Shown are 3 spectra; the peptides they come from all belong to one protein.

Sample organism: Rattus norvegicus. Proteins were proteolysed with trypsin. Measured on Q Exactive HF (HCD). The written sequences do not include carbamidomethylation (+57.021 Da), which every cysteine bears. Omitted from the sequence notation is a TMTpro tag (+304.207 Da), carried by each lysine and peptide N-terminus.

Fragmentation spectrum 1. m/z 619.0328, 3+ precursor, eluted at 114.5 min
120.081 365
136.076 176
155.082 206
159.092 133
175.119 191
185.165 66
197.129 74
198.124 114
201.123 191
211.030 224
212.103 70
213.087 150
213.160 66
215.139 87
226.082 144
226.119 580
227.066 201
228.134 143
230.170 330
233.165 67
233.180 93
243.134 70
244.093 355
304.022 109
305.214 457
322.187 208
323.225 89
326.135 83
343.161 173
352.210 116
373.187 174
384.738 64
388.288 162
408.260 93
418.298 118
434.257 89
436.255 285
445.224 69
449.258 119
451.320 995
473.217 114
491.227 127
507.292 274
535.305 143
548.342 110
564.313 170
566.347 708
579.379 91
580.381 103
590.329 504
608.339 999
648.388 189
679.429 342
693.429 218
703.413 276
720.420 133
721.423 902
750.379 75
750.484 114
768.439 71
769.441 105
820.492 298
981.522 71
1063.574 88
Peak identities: int. LV-28 (185.165); int. TL-18 (197.129); int. LV (213.160); int. TL (215.139); int. VQ (228.134); int. QD (244.093); cleaved tag (305.214); int. VQD (343.161); a1 (408.260); b1 (436.255); y1 (451.320); b2 (507.292); y2-18 (548.342); y2 (566.347); b3-18 (590.329); b3 (608.339); y3 (679.429); a4 (693.429); b4-18 (703.413); b4 (721.423); b5 (820.492); b7 (1063.574)
Matches:
#1 MATLVQDILDK, high, 99%

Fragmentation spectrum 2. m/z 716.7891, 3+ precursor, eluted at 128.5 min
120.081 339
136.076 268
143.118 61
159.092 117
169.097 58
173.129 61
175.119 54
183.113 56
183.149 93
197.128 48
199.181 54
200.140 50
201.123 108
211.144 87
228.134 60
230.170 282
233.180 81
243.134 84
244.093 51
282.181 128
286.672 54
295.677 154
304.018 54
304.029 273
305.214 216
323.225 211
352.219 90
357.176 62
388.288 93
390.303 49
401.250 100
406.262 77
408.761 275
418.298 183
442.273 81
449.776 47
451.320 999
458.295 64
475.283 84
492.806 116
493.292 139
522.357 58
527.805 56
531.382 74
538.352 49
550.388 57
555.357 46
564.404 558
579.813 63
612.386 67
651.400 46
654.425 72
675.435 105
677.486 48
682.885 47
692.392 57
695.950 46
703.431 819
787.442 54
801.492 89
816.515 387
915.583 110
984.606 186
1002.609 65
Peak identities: cleaved tag (305.214); int. IEN (357.176); b1 (406.262); y1 (451.320); b2-18 (475.283); b2 (493.292); y2 (564.404); a4 (675.435); y3 (677.486); b4 (703.431); b5 (816.515); b6 (915.583); b7-18 (984.606); b7 (1002.609)
Matches:
#1 TSPLLVSLIENILK, high, 99%

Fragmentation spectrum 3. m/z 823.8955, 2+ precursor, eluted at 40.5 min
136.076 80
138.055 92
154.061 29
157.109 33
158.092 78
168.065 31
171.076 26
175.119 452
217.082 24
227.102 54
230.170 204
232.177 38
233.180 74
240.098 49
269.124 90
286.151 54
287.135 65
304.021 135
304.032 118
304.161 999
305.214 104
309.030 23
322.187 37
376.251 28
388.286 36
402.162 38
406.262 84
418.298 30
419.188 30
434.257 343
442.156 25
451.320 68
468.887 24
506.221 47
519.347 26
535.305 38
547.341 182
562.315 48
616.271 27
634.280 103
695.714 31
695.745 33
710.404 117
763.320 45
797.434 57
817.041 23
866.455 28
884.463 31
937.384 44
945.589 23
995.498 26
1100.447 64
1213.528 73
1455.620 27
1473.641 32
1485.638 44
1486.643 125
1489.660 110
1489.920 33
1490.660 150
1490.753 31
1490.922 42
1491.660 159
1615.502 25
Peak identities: imm Y (136.076); y1-18 (157.109); y1-17 (158.092); y1 (175.119); int. SE (217.082); y2-18 (286.151); y2-17 (287.135); y2 (304.161); cleaved tag (305.214); y3-17 (402.162); a1 (406.262); y3 (419.188); b1 (434.257); y4 (506.221); a2 (519.347); b2 (547.341); y5-18 (616.271); y5 (634.280); b3 (710.404); y6 (763.320); b4 (797.434); b5-18 (866.455); b5 (884.463); y8 (937.384); b6-18 (995.498); y9 (1100.447); y10 (1213.528)
Matches:
#1 EIYSSEQSDER, high, 99%

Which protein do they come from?
Transferrin receptor protein 2 (Tfr2, B2GUY2).

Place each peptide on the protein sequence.
MATLVQDILDK (167-177), TSPLLVSLIENILK (516-529), EIYSSEQSDER (686-696).

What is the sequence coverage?
Coverage 5% (36/798 residues).